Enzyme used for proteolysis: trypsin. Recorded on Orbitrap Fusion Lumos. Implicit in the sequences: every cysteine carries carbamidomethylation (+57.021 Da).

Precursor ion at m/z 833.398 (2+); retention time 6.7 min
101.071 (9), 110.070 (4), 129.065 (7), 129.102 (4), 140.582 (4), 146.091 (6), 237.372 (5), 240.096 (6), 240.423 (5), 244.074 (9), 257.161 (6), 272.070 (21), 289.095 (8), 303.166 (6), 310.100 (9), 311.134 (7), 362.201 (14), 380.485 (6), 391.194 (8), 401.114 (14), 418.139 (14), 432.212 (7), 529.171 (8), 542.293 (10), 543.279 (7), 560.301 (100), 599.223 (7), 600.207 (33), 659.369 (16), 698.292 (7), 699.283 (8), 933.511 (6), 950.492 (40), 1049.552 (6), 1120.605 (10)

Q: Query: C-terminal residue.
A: K (lysine).

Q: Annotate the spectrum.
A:
mz,ion
362.201,y3
560.301,y5
659.369,y6
950.492,y8
1049.552,y9
1120.605,y10
289.095,b2
418.139,b3
129.102,y1-H2O
257.161,y2-H2O
542.293,y5-H2O
543.279,y5-NH3
272.070,b2-NH3
401.114,b3-NH3
529.171,b4-NH3
599.223,b5-H2O
600.207,b5-NH3
698.292,b6-H2O
699.283,b6-NH3
101.071,a1
391.194,int VYQ

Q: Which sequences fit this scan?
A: QCEQAVYQVPTSQK (confidence 0.99)

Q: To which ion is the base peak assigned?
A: m/z 560.301 is identified as y5, representing the last 5 residues (PTSQK), charge 1+.

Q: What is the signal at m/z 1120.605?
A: m/z 1120.605: y10, the last 10 residues (AVYQVPTSQK), charge 1+.